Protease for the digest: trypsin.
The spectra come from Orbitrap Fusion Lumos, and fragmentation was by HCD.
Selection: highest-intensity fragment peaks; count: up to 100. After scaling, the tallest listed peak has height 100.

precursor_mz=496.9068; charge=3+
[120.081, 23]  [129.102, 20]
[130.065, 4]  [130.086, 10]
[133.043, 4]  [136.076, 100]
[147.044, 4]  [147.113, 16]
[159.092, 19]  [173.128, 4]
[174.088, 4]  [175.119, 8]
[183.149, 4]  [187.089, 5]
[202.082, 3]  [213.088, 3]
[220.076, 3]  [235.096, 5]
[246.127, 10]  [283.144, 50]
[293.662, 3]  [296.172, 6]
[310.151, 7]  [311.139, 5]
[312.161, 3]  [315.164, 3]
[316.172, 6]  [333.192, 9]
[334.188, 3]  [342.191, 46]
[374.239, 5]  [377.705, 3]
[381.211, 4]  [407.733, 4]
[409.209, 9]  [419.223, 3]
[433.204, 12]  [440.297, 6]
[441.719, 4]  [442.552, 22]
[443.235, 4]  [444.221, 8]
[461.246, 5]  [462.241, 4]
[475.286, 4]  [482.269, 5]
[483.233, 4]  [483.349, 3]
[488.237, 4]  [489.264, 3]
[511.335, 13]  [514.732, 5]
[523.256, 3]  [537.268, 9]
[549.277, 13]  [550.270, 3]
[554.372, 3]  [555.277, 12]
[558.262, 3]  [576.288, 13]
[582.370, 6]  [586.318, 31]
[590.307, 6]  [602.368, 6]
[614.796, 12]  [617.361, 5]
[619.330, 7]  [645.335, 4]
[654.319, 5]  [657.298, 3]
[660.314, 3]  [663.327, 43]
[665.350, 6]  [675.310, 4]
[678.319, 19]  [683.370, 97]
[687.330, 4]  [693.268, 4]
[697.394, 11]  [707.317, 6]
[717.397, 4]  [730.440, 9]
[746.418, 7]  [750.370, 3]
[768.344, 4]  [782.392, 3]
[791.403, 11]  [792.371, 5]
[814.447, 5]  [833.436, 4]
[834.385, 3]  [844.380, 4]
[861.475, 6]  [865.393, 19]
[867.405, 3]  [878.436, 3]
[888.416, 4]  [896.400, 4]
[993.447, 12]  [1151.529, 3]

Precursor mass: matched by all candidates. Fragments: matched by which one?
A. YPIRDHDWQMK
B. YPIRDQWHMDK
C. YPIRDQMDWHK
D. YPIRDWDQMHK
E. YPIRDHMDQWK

Option: E; peptide: YPIRDHMDQWK. b and y ion matches: 8 for A, 6 for B, 6 for C, 6 for D and 12 for E.

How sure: 0.99
Ion assignments:
mz,ion
129.102,y1-18
130.086,y1-17
136.076,Imm-Y
147.113,y1
159.092,Imm-W
333.192,y2
442.552,y10^3
444.221,y3-17
461.246,y3
482.269,int. PIRD
514.732,b8^2
558.262,y8^2
576.288,y4
614.796,y9^2
619.330,int. PIRDH
645.335,b5
654.319,y10-18^2
663.327,y10^2
707.317,y5
750.370,int. PIRDHM
782.392,b6
844.380,y6
896.400,b7-17
Looks chimeric with: YFPPDVQK [z=2] - b2 311.139, y3 374.239, y4 489.264, y5 586.318, y6 683.370